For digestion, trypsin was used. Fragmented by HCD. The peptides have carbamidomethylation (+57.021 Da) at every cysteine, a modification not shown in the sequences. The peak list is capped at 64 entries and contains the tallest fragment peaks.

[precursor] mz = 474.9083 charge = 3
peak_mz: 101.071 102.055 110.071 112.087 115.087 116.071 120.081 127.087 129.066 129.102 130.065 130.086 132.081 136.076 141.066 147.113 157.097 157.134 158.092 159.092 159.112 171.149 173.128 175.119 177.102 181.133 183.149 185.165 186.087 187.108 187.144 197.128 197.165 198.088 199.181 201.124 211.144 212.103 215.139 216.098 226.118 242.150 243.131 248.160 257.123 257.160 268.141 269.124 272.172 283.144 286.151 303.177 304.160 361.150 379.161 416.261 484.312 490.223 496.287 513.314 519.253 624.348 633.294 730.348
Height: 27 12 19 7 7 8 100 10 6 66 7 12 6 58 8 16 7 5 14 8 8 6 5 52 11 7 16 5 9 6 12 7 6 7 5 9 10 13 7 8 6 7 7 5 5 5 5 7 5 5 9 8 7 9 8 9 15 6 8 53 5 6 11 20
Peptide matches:
* QSYFANAQPLQR - near certain
Mods: none
Calculated mass: 1421.7052 Da
Error: -1.5 ppm
Bonds covered: 6 of 11
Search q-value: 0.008
Observed mass: 1421.703 Da
Fragment annotation:
175.119: y(1)
303.177: y(2)
416.261: y(3)
513.314: y(4)
257.160: y(4)²⁺
216.098: b(2)
379.161: b(3)
158.092: y(1)-NH3
286.151: y(2)-NH3
496.287: y(4)-NH3
624.348: y(5)-NH3
198.088: b(2)-H2O
361.150: b(3)-H2O
101.071: a(1)
183.149: int(PL-CO)
186.087: int(AN)
211.144: int(PL)
226.118: int(QP)
242.150: int(LQ)
257.123: int(ANA)
112.087: imm R-NH3
120.081: imm F
136.076: imm Y